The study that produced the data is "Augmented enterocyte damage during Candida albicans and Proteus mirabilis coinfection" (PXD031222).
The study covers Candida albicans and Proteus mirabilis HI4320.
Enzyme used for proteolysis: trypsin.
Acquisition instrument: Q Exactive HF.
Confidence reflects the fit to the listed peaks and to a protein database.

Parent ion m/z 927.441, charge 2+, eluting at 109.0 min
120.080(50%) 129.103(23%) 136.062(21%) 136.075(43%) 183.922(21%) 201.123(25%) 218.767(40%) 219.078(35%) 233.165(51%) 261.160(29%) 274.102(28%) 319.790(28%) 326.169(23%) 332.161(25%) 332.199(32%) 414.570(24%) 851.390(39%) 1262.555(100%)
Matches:
1. FIAM(+15.99)LPGGEAPEYTEGR (strong, 90%)
Calculated monoisotopic mass: 1852.8666 Da | Share of listed intensity explained: 64% | Precursor neutral mass: 1852.867 Da
Explained peaks:
120.080(50%) [immonium F] 129.103(23%) [?] 136.062(21%) [?] 136.075(43%) [immonium Y] 183.922(21%) [?] 201.123(25%) [?] 218.767(40%) [?] 219.078(35%) [internal AM(+15.99)] 233.165(51%) [a2] 261.160(29%) [b2] 274.102(28%) [?] 319.790(28%) [?] 326.169(23%) [?] 332.161(25%) [internal IAM(+15.99)] 332.199(32%) [b3] 414.570(24%) [?] 851.390(39%) [y7] 1262.555(100%) [y12]